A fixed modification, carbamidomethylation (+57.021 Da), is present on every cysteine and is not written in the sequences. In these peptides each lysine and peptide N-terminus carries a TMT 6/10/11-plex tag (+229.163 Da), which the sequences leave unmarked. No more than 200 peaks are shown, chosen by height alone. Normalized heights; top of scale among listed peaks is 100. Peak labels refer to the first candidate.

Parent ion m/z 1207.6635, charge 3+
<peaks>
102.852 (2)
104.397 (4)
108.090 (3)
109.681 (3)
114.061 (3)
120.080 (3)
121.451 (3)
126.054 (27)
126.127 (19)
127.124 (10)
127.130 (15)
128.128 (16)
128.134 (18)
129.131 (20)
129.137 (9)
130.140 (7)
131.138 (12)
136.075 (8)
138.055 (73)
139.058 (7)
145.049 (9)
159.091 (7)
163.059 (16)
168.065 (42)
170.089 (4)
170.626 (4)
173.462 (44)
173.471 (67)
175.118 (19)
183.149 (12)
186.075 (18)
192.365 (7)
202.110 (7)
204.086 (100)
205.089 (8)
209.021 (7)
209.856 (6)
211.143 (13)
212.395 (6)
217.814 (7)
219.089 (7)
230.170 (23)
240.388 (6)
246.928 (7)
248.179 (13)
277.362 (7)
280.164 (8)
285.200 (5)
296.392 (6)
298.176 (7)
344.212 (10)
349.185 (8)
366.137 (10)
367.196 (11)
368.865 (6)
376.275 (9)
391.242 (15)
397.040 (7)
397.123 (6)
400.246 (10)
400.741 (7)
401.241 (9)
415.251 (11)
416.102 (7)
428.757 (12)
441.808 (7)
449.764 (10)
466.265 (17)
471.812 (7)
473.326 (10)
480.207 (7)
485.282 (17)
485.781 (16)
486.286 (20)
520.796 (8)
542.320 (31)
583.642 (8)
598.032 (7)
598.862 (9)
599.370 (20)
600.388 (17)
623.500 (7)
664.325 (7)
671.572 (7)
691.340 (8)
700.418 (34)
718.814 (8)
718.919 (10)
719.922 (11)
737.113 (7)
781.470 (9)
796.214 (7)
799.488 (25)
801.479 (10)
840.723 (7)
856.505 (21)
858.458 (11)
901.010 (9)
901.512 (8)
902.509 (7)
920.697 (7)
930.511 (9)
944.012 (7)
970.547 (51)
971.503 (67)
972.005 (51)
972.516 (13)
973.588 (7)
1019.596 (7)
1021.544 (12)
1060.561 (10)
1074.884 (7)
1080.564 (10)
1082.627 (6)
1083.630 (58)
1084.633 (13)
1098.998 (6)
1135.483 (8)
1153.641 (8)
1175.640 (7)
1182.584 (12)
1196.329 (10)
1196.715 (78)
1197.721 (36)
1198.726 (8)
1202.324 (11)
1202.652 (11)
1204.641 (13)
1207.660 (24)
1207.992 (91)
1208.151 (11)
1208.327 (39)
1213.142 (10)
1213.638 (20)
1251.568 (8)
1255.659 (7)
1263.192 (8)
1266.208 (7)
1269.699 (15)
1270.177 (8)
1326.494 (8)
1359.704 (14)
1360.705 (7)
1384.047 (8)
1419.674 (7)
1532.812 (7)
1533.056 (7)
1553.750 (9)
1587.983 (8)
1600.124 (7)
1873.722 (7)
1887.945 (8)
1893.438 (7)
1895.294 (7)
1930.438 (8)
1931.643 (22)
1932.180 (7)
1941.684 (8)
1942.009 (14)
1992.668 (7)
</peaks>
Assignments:
175.118 → y1+ +R
801.479 → y5+
401.241 → y5++
930.511 → y6+ +E
1359.704 → y10+
858.458 → y14++
971.503 → y16++ +PE
1213.142 → y21++
344.212 → b1+ +N
415.251 → b2+ +A
486.286 → b3+ +A
599.370 → b4+ +L
700.418 → b5+ +T
799.488 → b6+ +V
856.505 → b7+ +G
970.547 → b8+ +N
1083.630 → b9+ +I
1196.715 → b10+ +L
1255.659 → y9-NH3+
781.470 → b6-H2O+
1207.660 → precursor+++
280.164 → int(PLS-H2O)
298.176 → int(PLS)
230.170 → tag ion
126.127 → reporter
127.124 → reporter
127.130 → reporter
128.128 → reporter
128.134 → reporter
129.131 → reporter
129.137 → reporter
130.140 → reporter
131.138 → reporter
972.005 → y16++ isotope
1084.633 → b9+ isotope
1197.721 → b10+ isotope
1198.726 → b10+ 2nd isotope
1207.992 → precursor+++ isotope
1208.327 → precursor+++ 2nd isotope
1213.638 → y21++ isotope
1360.705 → y10+ isotope
Putative peptide: NAALTVGNILPLSSVPEGTVVSNVEEKPGDR (99%)
Mods: only the fixed ones; Elemental formula: C152[13C]8H268N40[15N]2O52; Calculated monoisotopic mass: 3619.9827 Da; Intensity explained: 42%; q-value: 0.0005; Protein's organism: Chaetomium thermophilum; Measured neutral mass: 3619.969 Da; Order not shown by the fragments: P11-V15, P16-E17, G18-V21, S22-E25, K27-D30

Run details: This one is from Thermochaetoides thermophila. Recorded for this sample: strain: CGMCC 3.17990; material: mycelium; medium: CCM medium; time: 3 days growth; temperature: 30, 50 and 55 °C mixed in one TMT set; fraction: 6. Proteins were proteolysed with trypsin. Instrument = Q Exactive Plus; fragmentation = HCD.